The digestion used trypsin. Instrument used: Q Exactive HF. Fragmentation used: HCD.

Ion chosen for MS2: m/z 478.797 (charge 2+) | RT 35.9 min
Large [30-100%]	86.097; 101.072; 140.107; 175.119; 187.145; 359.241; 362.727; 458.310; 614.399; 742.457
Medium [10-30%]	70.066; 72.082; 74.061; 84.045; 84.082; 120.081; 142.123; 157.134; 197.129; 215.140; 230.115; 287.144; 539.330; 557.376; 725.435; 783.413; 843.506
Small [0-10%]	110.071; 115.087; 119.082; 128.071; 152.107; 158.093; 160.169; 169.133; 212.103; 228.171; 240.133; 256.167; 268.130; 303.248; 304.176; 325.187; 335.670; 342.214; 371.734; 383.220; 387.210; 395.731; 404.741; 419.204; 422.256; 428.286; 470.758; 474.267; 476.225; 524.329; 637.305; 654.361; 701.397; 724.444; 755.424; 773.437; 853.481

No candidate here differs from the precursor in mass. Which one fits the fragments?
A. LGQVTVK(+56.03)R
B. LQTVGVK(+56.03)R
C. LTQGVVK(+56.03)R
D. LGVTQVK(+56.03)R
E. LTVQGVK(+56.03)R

The peptide is LTQGVVK(+56.03)R (C). Per candidate, the matched b and y ions number 5 for A, 6 for B, 10 for C, 5 for D and 8 for E.

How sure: 90%
Annotation:
ion	m/z
y1	175.119
y2	359.241
y3	458.310
y4	557.376
y5	614.399
y6	742.457
y6^2	371.734
y7	843.506
y7^2	422.256
b2	215.140
y1-17	158.093
y2-17	342.214
y6-17	725.435
b2-18	197.129
b3-18	325.187
a2	187.145
internal TQ-18	212.103
internal TQ	230.115
internal GVV	256.167
V immonium	72.082
T immonium	74.061
Q-17 immonium	84.045
L/I immonium	86.097
Q immonium	101.072